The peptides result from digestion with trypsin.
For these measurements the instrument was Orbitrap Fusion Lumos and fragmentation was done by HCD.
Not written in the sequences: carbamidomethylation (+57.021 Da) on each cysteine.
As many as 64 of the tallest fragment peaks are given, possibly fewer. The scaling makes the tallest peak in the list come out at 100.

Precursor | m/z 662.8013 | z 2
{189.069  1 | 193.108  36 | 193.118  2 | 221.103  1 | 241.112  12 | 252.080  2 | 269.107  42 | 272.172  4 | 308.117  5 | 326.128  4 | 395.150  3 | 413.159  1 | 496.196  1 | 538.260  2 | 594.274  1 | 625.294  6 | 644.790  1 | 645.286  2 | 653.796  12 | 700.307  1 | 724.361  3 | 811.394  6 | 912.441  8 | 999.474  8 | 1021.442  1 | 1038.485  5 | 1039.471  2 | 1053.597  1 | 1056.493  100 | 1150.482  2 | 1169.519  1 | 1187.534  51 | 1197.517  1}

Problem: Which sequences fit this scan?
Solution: HMGSTSVSYAER
Match confidence: high

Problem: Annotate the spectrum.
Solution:
- int. MG, 189.069
- a2+, 241.112
- b2+, 269.107
- b3-H2O+, 308.117
- b3+, 326.128
- b4-H2O+, 395.150
- b4+, 413.159
- b5-H2O+, 496.196
- y4+, 538.260
- y11++, 594.274
- y5+, 625.294
- p-H2O++, 653.796
- b7+, 700.307
- y6+, 724.361
- y7+, 811.394
- y8+, 912.441
- y9+, 999.474
- b10+, 1021.442
- y10-H2O+, 1038.485
- y10-NH3+, 1039.471
- y10+, 1056.493
- b11+, 1150.482
- y11-H2O+, 1169.519
- y11+, 1187.534

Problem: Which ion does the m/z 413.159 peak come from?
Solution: m/z 413.159: b4+, the first 4 residues (HMGS), charge 1+.

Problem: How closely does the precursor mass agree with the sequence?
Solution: From the calculated m/z, 662.8012, an error of +0.2 ppm follows.

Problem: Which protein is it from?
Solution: Putative rho-GTPase-activating protein (CTHT_0029220, G0S834, Chaetomium thermophilum), residues 244 to 255.